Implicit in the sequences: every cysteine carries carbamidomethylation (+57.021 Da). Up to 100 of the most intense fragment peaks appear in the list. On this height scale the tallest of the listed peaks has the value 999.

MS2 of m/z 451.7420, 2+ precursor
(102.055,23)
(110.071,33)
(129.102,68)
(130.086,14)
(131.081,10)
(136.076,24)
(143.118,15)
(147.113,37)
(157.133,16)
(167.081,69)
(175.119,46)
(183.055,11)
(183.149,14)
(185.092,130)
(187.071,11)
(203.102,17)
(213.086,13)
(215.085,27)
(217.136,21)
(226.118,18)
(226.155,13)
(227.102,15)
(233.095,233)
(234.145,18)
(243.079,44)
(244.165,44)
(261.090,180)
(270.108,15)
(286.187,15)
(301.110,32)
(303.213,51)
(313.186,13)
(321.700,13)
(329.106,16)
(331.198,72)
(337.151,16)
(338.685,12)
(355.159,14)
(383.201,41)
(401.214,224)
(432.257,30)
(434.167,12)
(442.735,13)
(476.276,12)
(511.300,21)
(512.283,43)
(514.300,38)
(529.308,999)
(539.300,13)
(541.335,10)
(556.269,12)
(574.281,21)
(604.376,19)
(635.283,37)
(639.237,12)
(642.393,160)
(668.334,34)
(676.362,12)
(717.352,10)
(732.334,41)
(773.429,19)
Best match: EMIPERK (confidence 99%)
Modified residues: none; Theoretical neutral mass: 901.4691 Da; Matched intensity: 62%; Bond coverage: 6 of 6; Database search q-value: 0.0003
Peak labels: 102.055 [a1]; 129.102 [y1-H2O]; 130.086 [y1-NH3]; 147.113 [y1]; 227.102 [int PE]; 233.095 [a2]; 243.079 [b2-H2O]; 261.090 [b2]; 286.187 [y2-NH3]; 303.213 [y2]; 313.186 [y5-NH3²⁺]; 321.700 [y5²⁺]; 383.201 [int PER]; 432.257 [y3]; 442.735 [p-H2O²⁺]; 511.300 [y4-H2O]; 512.283 [y4-NH3]; 529.308 [y4]; 642.393 [y5]; 773.429 [y6]

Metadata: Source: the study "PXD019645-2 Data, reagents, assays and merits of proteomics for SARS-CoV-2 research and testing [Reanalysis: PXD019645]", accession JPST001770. Cleaved with trypsin. Note that the instrument was Orbitrap Fusion Lumos.